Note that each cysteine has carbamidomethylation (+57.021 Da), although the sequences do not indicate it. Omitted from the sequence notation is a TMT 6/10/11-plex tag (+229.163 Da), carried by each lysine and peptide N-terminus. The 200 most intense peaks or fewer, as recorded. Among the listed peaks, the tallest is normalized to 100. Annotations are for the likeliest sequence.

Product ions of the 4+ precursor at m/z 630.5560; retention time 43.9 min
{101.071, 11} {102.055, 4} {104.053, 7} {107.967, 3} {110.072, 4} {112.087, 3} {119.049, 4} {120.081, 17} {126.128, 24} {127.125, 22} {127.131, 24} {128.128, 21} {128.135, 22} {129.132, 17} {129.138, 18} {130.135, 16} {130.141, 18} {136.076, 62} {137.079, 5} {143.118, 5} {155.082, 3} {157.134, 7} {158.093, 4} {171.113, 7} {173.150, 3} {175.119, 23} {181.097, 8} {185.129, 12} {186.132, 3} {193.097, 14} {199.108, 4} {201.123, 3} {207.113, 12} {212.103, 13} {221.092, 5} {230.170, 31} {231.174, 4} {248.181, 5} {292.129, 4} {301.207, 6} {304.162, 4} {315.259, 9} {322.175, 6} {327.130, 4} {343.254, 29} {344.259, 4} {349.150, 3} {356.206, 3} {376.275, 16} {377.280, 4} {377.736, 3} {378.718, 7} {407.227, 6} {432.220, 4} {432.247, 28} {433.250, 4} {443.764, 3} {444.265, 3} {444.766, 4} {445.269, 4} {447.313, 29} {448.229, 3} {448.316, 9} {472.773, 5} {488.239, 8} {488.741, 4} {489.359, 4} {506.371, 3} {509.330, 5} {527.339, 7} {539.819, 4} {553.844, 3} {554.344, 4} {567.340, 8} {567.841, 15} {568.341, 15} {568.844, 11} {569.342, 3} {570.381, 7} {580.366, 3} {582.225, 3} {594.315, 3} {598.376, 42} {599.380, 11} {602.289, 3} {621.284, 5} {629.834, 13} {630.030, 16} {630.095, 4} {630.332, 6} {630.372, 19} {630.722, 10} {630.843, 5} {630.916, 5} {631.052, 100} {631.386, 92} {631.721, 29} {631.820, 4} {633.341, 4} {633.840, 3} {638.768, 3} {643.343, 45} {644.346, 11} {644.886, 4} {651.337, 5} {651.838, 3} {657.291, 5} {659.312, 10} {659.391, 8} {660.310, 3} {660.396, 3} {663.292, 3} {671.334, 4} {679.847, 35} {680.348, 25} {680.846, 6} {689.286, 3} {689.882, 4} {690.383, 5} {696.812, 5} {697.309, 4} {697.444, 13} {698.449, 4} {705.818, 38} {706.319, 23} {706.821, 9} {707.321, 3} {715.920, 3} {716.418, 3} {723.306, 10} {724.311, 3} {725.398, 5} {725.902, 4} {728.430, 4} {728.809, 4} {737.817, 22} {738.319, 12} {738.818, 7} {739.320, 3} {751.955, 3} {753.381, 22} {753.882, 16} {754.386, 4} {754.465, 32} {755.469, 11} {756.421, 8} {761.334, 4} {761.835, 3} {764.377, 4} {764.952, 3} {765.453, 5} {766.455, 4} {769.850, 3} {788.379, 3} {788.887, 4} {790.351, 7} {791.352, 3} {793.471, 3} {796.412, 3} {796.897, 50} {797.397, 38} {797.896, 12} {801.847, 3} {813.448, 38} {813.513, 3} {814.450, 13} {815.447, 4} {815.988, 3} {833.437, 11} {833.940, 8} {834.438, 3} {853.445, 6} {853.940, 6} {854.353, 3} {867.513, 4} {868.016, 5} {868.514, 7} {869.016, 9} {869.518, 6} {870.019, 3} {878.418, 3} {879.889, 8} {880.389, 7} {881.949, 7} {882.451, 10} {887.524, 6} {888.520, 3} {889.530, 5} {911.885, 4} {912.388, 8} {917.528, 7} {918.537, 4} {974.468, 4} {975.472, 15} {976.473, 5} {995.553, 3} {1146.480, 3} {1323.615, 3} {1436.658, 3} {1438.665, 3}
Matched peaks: y1 = 175.119 | y2 = 304.162 | y3 = 432.220 | y6 = 723.306 | y7 = 854.353 | y10²⁺ = 582.225 | y11²⁺ = 638.768 | y12²⁺ = 689.286 | y13²⁺ = 737.817 | y14²⁺ = 801.847 | y16²⁺ = 911.885 | b1 = 343.254 | b3 = 527.339 | b4 = 598.376 | b5 = 697.444 | b6 = 754.465 | b7 = 917.528 | y1-NH3 = 158.093 | y5-CH4SO = 602.289 | y6-CH4SO = 659.312 | y7-CH4SO = 790.351 | y12-CH4SO²⁺ = 657.291 | y13-CH4SO²⁺ = 705.818 | y13-H2O²⁺ = 728.809 | y14-CH4SO²⁺ = 769.850 | y16-CH4SO²⁺ = 879.889 | b3-H2O = 509.330 | b4-H2O = 580.366 | a1 = 315.259 | a4 = 570.381 | a7 = 889.530 | internal-GYQ = 349.150 | internal-PTLATD(na) = 621.284 | imm. Q = 101.071 | imm. E = 102.055 | imm. M = 104.053 | imm. R-NH3 = 112.087 | imm. Y = 136.076 | cleaved tag = 230.170 | reporter ion = 126.128 | reporter ion = 127.125 | reporter ion = 127.131 | reporter ion = 128.128 | reporter ion = 128.135 | reporter ion = 129.132 | reporter ion = 129.138 | reporter ion = 130.135 | reporter ion = 130.141 | imm. Y 13C = 137.079 | cleaved tag 13C = 231.174 | b1 13C = 344.259 | b4 13C = 599.380 | y6-CH4SO 13C = 660.310 | b5 13C = 698.449 | y13-CH4SO²⁺ 13C = 706.319 | y13-CH4SO²⁺ 13C2 = 706.821 | y13-CH4SO²⁺ 13C3 = 707.321 | y6 13C = 724.311 | y13²⁺ 13C = 738.319 | y13²⁺ 13C2 = 738.818 | y13²⁺ 13C3 = 739.320 | b6 13C = 755.469 | y7-CH4SO 13C = 791.352 | y16-CH4SO²⁺ 13C = 880.389 | y16²⁺ 13C = 912.388 | b7 13C = 918.537
Best hit: IPSAVGYQPTLATDMGSM(ox)QER and a sodium ion in place of a proton (+21.982 Da), position not fixed by the fragments
Certainty: 85%
Source protein: ATP synthase subunit beta (ATPase, A0AAF0Z413); Location: 322-342; Observed mass: 2518.195 Da

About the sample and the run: Source species: Eriocheir sinensis. Recorded for this sample: material: androgenic gland. Proteins were digested with trypsin. The peptide ions were fragmented by HCD; the mass spectrometer was Q Exactive HF.